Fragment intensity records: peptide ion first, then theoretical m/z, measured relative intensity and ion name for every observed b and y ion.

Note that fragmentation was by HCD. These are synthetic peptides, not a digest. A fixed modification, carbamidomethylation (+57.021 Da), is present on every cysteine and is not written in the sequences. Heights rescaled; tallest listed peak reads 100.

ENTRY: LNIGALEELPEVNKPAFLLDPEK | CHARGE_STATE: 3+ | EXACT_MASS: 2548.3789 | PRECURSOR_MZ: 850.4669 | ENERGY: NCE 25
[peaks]
- [147.113] 2 <y1>
- [228.134] 100 <b2>
- [341.218] 16 <b3>
- [373.208] 28 <y3>
- [398.240] 6 <b4>
- [469.277] 14 <b5>
- [488.235] 4 <y4>
- [515.284] 2 <y9(2+)>
- [579.332] 1 <y10(2+)>
- [582.361] 7 <b6>
- [601.319] 2 <y5>
- [636.353] 2 <y11(2+)>
- [685.888] 2 <y12(2+)>
- [711.404] 3 <b7>
- [714.403] 1 <y6>
- [798.935] 38 <y14(2+)>
- [840.446] 4 <b8>
- [855.477] 14 <y15(2+)>
- [861.472] 1 <y7>
- [918.499] 1 <b17(2+)>
- [919.999] 17 <y16(2+)>
- [932.509] 1 <y8>
- [953.530] 4 <b9>
- [984.520] 39 <y17(2+)>
- [1029.562] 12 <y9>
- [1031.583] 1 <b19(2+)>
- [1041.062] 38 <y18(2+)>
- [1076.580] 17 <y19(2+)>
- [1089.096] 1 <b20(2+)>
- [1105.091] 64 <y20(2+)>
- [1157.656] 1 <y10>
- [1161.633] 22 <y21(2+)>
- [1179.626] 1 <b11>
- [1218.655] 4 <y22(2+)>
- [1271.699] 3 <y11>
- [1370.768] 1 <y12>
- [1499.810] 1 <y13>
- [1596.863] 7 <y14>
- [1709.947] 1 <y15>
- [1838.990] 1 <y16>
END

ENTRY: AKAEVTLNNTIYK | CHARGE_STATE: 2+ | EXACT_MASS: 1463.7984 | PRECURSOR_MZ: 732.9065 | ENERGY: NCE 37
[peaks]
- [147.113] 46 <y1>
- [200.139] 100 <b2>
- [271.176] 40 <b3>
- [310.176] 99 <y2>
- [400.219] 22 <b4>
- [423.260] 23 <y3>
- [499.287] 16 <b5>
- [521.780] 3 <b10(2+)>
- [524.308] 26 <y4>
- [600.335] 10 <b6>
- [638.351] 25 <y5>
- [697.388] 7 <y12(2+)>
- [713.419] 7 <b7>
- [752.394] 36 <y6>
- [827.462] 6 <b8>
- [865.478] 22 <y7>
- [941.505] 6 <b9>
- [966.525] 51 <y8>
- [1042.553] 7 <b10>
- [1065.594] 29 <y9>
- [1155.637] 1 <b11>
- [1194.636] 17 <y10>
- [1265.674] 33 <y11>
END

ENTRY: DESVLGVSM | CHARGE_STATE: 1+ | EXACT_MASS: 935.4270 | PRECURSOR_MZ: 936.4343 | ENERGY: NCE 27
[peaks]
- [150.058] 2 <y1>
- [237.090] 34 <y2>
- [245.077] 33 <b2>
- [332.109] 45 <b3>
- [336.159] 6 <y3>
- [393.180] 3 <y4>
- [431.177] 72 <b4>
- [506.264] 57 <y5>
- [544.261] 38 <b5>
- [601.283] 100 <b6>
- [605.333] 5 <y6>
- [700.351] 50 <b7>
- [787.383] 14 <b8>
END

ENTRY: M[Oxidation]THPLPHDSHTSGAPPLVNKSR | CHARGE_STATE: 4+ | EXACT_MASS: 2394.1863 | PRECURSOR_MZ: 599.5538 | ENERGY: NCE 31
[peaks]
- [175.119] 6 <y1>
- [262.151] 4 <y2>
- [302.182] 9 <y5(2+)>
- [386.149] 13 <b3>
- [390.246] 8 <y3>
- [407.251] 10 <y7(2+)>
- [455.777] 57 <y8(2+)>
- [472.210] 8 <b13(3+)>
- [484.264] 9 <y14(3+)>
- [495.889] 24 <b14(3+)>
- [504.289] 43 <y4>
- [528.240] 19 <b15(3+)>
- [560.591] 6 <b16(3+)>
- [563.322] 5 <y11(2+)>
- [585.261] 8 <b10(2+)>
- [596.286] 11 <b5>
- [600.643] 43 <y17(3+)>
- [603.357] 43 <y5>
- [613.846] 8 <y12(2+)>
- [670.689] 9 <y19(3+)>
- [707.812] 13 <b13(2+)>
- [716.441] 20 <y6>
- [743.331] 100 <b14(2+)>
- [783.405] 7 <y15(2+)>
- [813.494] 42 <y7>
- [896.925] 13 <b17(2+)>
- [900.461] 11 <y17(2+)>
- [910.547] 9 <y8>
- [945.425] 7 <b8>
END

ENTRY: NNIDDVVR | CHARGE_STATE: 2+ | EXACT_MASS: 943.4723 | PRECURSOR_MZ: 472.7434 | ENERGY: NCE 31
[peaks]
- [175.119] 33 <y1>
- [229.093] 47 <b2>
- [274.187] 13 <y2>
- [342.177] 8 <b3>
- [373.256] 23 <y3>
- [488.283] 41 <y4>
- [572.231] 6 <b5>
- [603.310] 100 <y5>
- [716.394] 50 <y6>
- [830.437] 5 <y7>
END

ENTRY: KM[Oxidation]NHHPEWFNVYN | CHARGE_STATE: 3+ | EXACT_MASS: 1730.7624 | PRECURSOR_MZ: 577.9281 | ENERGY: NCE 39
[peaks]
- [133.061] 100 <y1>
- [276.138] 3 <b2>
- [296.124] 22 <y2>
- [332.653] 3 <b5(2+)>
- [445.701] 20 <b7(2+)>
- [527.240] 9 <b4>
- [538.740] 16 <b8(2+)>
- [603.272] 1 <y9(2+)>
- [612.274] 18 <b9(2+)>
- [656.304] 3 <y5>
- [664.298] 26 <b5>
- [669.296] 28 <b10(2+)>
- [718.830] 2 <b11(2+)>
- [890.394] 6 <b7>
- [1076.473] 2 <b8>
END

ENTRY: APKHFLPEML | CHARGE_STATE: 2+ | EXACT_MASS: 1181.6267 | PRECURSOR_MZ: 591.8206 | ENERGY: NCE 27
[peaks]
- [132.102] 26 <y1>
- [263.142] 38 <y2>
- [460.753] 39 <b8(2+)>
- [489.238] 73 <y4>
- [526.273] 100 <b9(2+)>
- [556.302] 21 <y9(2+)>
- [581.319] 19 <b5>
- [602.322] 11 <y5>
- [694.404] 96 <b6>
- [920.499] 72 <b8>
- [1051.539] 29 <b9>
END

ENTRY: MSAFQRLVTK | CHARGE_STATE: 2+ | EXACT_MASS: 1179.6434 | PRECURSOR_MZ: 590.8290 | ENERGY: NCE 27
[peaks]
- [147.113] 100 <y1>
- [219.080] 19 <b2>
- [248.160] 78 <y2>
- [290.117] 13 <b3>
- [417.718] 11 <b7(2+)>
- [481.793] 40 <y8(2+)>
- [525.309] 60 <y9(2+)>
- [616.414] 12 <y5>
- [744.473] 14 <y6>
- [834.429] 19 <b7>
- [891.541] 37 <y7>
- [933.497] 81 <b8>
- [962.578] 29 <y8>
- [1034.545] 52 <b9>
- [1049.610] 23 <y9>
END